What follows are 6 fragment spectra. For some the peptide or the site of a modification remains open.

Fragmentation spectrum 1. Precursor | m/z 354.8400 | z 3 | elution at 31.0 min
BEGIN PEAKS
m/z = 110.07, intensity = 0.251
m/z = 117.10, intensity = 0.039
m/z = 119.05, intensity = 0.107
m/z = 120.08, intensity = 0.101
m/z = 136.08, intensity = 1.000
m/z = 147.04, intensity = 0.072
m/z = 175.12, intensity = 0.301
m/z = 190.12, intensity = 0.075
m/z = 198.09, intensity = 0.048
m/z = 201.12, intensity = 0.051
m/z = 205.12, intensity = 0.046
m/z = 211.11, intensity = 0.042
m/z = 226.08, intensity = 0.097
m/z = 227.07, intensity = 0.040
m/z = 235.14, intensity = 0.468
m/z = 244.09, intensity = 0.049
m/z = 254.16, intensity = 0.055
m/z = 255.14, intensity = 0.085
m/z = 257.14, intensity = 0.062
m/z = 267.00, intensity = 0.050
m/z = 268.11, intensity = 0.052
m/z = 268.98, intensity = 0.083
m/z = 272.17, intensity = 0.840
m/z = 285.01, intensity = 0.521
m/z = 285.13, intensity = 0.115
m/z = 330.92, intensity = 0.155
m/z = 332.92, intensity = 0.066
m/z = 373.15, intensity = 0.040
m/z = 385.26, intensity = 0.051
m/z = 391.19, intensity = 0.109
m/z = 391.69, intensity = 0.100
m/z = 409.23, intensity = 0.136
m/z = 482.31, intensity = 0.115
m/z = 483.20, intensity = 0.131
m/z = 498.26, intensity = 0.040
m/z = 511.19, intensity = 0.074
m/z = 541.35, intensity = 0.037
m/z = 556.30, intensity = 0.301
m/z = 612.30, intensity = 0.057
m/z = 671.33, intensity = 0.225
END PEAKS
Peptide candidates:
  YVQ(+0.98)DFHPR: 60%
  YVQDFHPR as its M+1 isotope: 35%
Protein: Protein SCO2 homolog, mitochondrial (SCO2, O43819)
Fragment assignments under the best match: 110.07: imm(H), 120.08: imm(F), 136.08: imm(Y), 175.12: y1, 205.12: y3^2, 235.14: a2, 254.16: y2-H2O, 255.14: y2-NH3, 257.14: int(FH-CO), 272.17: y2, 285.13: int(FH), 409.23: y3, 556.30: y4, 671.33: y5

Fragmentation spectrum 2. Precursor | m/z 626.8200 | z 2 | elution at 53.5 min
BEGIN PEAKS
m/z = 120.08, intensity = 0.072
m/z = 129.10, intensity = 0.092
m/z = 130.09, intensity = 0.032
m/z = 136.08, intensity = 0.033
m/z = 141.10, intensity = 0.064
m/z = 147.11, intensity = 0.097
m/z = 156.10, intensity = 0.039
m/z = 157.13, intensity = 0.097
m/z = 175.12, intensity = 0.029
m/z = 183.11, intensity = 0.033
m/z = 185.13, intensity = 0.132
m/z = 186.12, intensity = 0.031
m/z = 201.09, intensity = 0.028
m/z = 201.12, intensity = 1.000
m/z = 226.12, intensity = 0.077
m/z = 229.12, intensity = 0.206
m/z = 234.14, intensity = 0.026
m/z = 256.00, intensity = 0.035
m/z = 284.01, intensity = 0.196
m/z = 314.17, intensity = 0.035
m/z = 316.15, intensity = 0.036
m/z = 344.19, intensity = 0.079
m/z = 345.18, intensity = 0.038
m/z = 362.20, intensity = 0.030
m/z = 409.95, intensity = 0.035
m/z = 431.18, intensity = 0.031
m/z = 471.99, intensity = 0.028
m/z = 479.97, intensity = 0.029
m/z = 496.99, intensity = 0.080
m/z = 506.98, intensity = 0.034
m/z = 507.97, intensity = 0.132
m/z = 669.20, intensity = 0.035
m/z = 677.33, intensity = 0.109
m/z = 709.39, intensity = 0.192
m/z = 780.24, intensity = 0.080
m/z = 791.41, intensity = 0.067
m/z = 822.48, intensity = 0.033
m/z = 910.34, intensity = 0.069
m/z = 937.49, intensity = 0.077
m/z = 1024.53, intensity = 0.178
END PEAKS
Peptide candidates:
  DISDISFIQSK: 90%
Calculated mass: 1251.6347 Da; Error: -7.4 ppm; Protein: Centrosome-associated protein ALMS1 (ALMS1, Q8TCU4)
Fragment assignments: 120.08: imm(F), 129.10: y1-H2O, 130.09: y1-NH3, 147.11: y1, 201.12: a2, 229.12: b2, 234.14: y2, 316.15: b3, 344.19: y3-H2O, 345.18: y3-NH3, 362.20: y3, 431.18: b4, 709.39: y6, 822.48: y7, 937.49: y8, 1024.53: y9

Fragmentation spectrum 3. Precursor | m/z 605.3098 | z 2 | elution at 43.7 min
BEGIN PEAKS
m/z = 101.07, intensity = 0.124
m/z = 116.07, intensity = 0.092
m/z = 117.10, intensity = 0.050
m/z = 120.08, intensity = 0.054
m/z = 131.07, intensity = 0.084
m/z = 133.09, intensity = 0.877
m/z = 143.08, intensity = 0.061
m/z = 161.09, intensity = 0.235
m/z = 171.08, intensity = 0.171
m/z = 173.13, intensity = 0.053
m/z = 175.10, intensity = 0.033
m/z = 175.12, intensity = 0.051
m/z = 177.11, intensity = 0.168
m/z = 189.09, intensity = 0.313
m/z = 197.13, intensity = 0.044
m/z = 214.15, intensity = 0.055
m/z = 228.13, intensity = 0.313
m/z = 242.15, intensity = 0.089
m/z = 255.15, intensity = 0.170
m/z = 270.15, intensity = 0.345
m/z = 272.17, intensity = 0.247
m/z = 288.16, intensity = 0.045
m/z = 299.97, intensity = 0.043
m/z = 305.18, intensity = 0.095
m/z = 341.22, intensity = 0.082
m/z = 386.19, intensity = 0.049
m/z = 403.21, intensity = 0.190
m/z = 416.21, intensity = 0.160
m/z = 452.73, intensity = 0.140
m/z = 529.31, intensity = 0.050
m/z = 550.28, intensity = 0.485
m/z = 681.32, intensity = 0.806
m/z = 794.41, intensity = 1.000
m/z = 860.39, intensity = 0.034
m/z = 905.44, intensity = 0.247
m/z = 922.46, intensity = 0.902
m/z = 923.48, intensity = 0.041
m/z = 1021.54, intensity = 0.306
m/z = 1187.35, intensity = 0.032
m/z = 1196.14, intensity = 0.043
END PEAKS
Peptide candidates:
  STVQLMFMPR: 99%
Calculated mass: 1208.6046 Da; Error: +0.4 ppm
Fragment assignments: 101.07: imm(Q), 120.08: imm(F), 161.09: a2, 171.08: b2-H2O, 175.12: y1, 189.09: b2, 214.15: int(QL-CO), 228.13: int(VQ), 242.15: int(QL), 255.15: y2-NH3, 270.15: b3-H2O, 272.17: y2, 288.16: b3, 341.22: int(VQL), 386.19: y3-NH3, 403.21: y3, 416.21: b4, 550.28: y4, 681.32: y5, 794.41: y6, 905.44: y7-NH3, 922.46: y7, 1021.54: y8

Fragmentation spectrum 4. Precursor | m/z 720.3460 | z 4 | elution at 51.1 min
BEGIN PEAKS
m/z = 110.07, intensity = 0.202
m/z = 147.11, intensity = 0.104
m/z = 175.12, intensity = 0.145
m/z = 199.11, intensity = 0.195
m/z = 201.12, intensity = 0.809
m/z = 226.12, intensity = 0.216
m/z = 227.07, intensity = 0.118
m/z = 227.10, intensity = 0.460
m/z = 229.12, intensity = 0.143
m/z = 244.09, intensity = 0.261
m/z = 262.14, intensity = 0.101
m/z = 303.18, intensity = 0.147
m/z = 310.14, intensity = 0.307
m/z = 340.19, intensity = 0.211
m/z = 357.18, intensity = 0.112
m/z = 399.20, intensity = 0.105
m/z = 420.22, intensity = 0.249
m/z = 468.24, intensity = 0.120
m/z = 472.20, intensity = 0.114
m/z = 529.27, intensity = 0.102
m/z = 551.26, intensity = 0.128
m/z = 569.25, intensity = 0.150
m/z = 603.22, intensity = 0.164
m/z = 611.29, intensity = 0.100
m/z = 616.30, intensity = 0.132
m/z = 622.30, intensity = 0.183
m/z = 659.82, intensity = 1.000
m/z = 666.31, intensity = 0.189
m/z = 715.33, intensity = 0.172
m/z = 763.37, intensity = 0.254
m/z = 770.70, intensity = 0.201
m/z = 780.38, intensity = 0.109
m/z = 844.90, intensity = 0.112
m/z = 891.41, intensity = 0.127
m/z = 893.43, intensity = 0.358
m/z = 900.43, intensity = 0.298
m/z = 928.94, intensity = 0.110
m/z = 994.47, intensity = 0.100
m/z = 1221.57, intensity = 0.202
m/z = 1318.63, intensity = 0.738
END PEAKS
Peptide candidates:
  DLQDPPPQMAPEIQPPSHHFSPEQR: 99%
Calculated mass: 2877.3504 Da; Error: +1.6 ppm; Protein: Protein unc-13 homolog D (UNC13D, Q70J99)
Fragment assignments: 110.07: imm(H), 175.12: y1, 199.11: int(PE-CO), 201.12: a2, 226.12: int(PQ), 227.10: int(PE), 229.12: b2, 244.09: int(QD), 303.18: y2, 310.14: int(DPP), 340.19: int(PEI), 357.18: b3, 420.22: int(PPPQ), 468.24: int(PEIQ), 472.20: b4, 529.27: y4, 551.26: int(PPPQM), 569.25: b5, 611.29: y10^2, 616.30: y5, 622.30: int(PPPQMA), 659.82: y11^2, 666.31: b6, 715.33: y12-NH3^2, 763.37: b7, 770.70: y20^3, 780.38: y13^2, 844.90: y14^2, 891.41: b8, 893.43: y15^2, 900.43: y7, 928.94: y16^2, 994.47: y17^2, 1221.57: y10, 1318.63: y11

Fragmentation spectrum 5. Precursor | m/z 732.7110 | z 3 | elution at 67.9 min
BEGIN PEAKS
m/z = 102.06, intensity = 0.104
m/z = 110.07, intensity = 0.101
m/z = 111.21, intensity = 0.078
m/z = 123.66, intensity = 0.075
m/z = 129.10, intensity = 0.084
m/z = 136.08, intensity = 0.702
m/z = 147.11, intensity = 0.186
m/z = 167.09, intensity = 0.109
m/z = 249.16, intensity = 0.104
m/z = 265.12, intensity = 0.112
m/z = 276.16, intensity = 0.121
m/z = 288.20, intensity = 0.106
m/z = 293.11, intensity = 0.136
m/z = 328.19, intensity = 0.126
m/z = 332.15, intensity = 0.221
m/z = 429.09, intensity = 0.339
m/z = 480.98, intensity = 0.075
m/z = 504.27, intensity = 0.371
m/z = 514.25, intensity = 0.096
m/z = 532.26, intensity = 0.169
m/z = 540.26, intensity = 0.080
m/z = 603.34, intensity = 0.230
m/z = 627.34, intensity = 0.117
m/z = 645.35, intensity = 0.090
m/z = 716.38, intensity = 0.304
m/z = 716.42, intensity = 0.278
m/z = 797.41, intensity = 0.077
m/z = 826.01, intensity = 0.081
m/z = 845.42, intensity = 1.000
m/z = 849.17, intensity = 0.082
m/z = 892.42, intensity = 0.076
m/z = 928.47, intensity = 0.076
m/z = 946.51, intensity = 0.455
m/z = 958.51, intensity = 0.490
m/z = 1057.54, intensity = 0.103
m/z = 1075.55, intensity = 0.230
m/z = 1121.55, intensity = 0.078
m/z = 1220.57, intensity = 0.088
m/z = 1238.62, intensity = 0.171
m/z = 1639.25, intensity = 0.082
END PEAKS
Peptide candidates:
  (+43.01)-HHITIAEIYETELVDIEK: 99%
Calculated mass: 2195.1110 Da; Error: +0.1 ppm; Protein: Beta-soluble NSF attachment protein (NAPB, Q9H115)
Fragment assignments: 102.06: imm(E), 110.07: imm(H), 129.10: y1-H2O, 136.08: imm(Y), 147.11: y1, 265.12: int(YE-CO), 276.16: y2, 293.11: int(YE), 328.19: int(LVD), 504.27: y4, 514.25: b4-H2O, 532.26: b4, 603.34: y5, 627.34: b5-H2O, 645.35: b5, 716.38: b6, 716.42: y6, 845.42: b7, 946.51: y8, 958.51: b8, 1057.54: y9-H2O, 1075.55: y9, 1238.62: y10

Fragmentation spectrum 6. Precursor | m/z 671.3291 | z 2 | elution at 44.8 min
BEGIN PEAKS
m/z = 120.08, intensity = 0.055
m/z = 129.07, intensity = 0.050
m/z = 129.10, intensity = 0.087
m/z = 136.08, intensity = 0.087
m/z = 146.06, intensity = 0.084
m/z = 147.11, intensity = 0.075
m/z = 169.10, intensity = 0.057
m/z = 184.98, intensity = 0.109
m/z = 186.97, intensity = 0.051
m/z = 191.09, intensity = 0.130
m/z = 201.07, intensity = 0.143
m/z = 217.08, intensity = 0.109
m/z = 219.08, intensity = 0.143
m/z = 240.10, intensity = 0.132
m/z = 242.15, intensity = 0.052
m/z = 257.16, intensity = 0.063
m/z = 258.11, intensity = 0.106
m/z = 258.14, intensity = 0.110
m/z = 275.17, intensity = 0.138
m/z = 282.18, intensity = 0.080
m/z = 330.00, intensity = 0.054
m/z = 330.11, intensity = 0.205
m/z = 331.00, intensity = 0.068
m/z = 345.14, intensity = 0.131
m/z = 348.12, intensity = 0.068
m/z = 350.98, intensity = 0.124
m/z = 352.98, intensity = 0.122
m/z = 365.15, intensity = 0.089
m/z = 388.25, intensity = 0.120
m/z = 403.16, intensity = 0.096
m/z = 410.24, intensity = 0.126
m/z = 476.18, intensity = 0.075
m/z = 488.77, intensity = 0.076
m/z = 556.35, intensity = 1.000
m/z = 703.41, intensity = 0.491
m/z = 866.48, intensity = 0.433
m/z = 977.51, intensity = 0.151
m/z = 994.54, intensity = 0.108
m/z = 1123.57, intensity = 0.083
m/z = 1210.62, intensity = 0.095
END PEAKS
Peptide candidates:
  MSEQYFPALQK: 99%
Calculated mass: 1340.6435 Da; Error: +0.1 ppm; Protein: Fanconi anemia core complex-associated protein 24 (FAAP24, Q9BTP7)
Fragment assignments: 120.08: imm(F), 129.10: y1-H2O, 136.08: imm(Y), 147.11: y1, 169.10: int(PA), 191.09: a2, 201.07: b2-H2O, 217.08: int(SE), 219.08: b2, 240.10: int(EQ-H2O), 242.15: int(LQ), 257.16: y2-H2O, 258.11: int(EQ), 258.14: y2-NH3, 275.17: y2, 282.18: int(PAL), 330.11: b3-H2O, 345.14: int(SEQ), 348.12: b3, 388.25: y3, 410.24: int(PALQ), 476.18: b4, 556.35: y5, 703.41: y6, 866.48: y7, 977.51: y8-NH3, 994.54: y8, 1123.57: y9, 1210.62: y10

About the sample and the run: The sample was obtained from Homo sapiens. Protein cleavage by trypsin. Fragmented using HCD.